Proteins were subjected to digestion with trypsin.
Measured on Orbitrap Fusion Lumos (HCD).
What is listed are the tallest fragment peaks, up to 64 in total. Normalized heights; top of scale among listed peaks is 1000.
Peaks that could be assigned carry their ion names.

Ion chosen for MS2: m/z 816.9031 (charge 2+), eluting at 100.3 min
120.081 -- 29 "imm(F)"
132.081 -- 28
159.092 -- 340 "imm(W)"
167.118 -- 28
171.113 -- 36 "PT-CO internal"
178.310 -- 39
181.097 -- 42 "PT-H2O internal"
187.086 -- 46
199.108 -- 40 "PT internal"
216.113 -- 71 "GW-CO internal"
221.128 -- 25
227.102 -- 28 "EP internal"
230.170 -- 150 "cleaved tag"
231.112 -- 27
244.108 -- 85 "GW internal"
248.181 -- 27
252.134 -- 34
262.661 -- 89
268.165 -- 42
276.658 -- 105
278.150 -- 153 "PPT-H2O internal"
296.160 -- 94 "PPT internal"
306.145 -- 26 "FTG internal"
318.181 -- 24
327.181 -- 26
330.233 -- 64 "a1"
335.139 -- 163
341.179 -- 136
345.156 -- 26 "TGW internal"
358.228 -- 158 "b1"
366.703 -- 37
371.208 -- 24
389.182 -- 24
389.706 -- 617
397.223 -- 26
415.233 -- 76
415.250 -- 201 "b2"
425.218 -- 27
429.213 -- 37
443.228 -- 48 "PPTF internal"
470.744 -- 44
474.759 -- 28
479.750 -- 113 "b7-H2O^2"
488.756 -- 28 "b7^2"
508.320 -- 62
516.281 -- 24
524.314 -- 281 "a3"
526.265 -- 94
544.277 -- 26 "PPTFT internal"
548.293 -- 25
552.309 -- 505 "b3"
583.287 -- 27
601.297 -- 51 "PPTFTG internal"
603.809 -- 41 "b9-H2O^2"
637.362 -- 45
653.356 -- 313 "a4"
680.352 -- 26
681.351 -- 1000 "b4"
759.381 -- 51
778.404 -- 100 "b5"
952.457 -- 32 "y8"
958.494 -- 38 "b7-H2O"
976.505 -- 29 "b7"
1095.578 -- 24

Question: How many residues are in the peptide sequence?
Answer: It has 12 residues.

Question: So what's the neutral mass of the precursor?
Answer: From (m/z − 1.00728) × 2 we get 1631.792 Da.

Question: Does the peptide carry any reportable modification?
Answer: Yes. Present: a TMT 6/10/11-plex tag on the N-terminus.

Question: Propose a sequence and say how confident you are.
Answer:
#1 (tmt)-QGHEPPTFTGWF (99%)

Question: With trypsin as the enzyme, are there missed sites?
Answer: The peptide contains none.

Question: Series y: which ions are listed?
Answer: y8.

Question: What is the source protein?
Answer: Villin-1 (Vil1, Q62468), residues 700 to 711 (not unique: other genes encoding it, 1).